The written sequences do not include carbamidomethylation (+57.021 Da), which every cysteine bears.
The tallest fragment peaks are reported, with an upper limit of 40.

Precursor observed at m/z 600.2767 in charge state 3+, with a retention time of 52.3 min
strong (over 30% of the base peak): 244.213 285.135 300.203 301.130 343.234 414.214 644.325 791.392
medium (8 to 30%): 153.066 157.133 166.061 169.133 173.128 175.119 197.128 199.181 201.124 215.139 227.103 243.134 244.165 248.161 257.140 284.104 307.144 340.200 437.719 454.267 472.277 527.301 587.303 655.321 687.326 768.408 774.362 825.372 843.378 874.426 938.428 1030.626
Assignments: int. PV-CO at 169.13; int. PV at 197.13; int. EP at 227.10; b2 at 301.13; y3 at 343.23; b3 at 414.21; y4-H2O at 454.27; y4 at 472.28; b4 at 527.30; y5 at 587.30; y6 at 644.33; b5 at 687.33; b6 at 774.36; y7 at 791.39; b7-H2O at 843.38; y8-CH4SO at 874.43; y8 at 938.43
Proposed sequence: YHIICSSM[+15.9949]FGDEPVK (99%)
Modified residues: oxidation on M8 | Monoisotopic mass: 1797.8066 Da | Precursor error: +0.9 ppm | Explained intensity: 50%

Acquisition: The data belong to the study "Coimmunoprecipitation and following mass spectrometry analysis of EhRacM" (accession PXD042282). Species sampled: Entamoeba histolytica HM-1:IMSS. Sample conditions: strain: HM-1:IMSS; material: trophozoites; genotype: HA-EhRacM overexpression; treatment: DSP crosslinking; medium: BIS medium; extract: anti-HA co-immunoprecipitation eluate. Proteolysis was carried out with trypsin. Mass spectrometer: Orbitrap Fusion Lumos.